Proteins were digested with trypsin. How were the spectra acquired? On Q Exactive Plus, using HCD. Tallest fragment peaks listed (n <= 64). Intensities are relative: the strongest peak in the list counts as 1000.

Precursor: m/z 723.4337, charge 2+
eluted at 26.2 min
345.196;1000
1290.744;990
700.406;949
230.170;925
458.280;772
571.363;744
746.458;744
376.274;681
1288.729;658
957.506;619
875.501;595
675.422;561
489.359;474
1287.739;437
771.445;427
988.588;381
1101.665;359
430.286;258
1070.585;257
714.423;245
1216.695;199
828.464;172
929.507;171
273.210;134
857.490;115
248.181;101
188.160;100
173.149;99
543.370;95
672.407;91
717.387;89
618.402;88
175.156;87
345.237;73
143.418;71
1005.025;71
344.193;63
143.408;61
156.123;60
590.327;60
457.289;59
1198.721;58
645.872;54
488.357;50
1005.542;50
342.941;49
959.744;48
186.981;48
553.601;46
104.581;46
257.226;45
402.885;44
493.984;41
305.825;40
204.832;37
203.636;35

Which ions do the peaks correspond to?
- 376.274: y_1
- 489.359: y_2
- 618.402: y_3
- 675.422: y_4
- 746.458: y_5
- 875.501: y_6
- 988.588: y_7
- 1101.665: y_8
- 345.196: b_1
- 458.280: b_2
- 571.363: b_3
- 700.406: b_4
- 771.445: b_5
- 828.464: b_6
- 957.506: b_7
- 1070.585: b_8
- 857.490: y_6-H2O
- 430.286: a_2
- 543.370: a_3
- 672.407: a_4
- 929.507: a_7
- 714.423: parent-H2O^2+
- 230.170: whole tag

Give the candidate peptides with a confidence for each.
[TMT6plex]-DLLEAGELK[TMT6plex]
Probability: 0.99
Competing matches: none found

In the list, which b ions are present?
b1, b2, b3, b4, b5, b6, b7 and b8.

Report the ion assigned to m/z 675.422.
At m/z 675.422 the ion is y_4, which denotes the last 4 residues (GELK), charge 1+.

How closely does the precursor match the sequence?
Calculated m/z: 723.4344; error: -1.0 ppm.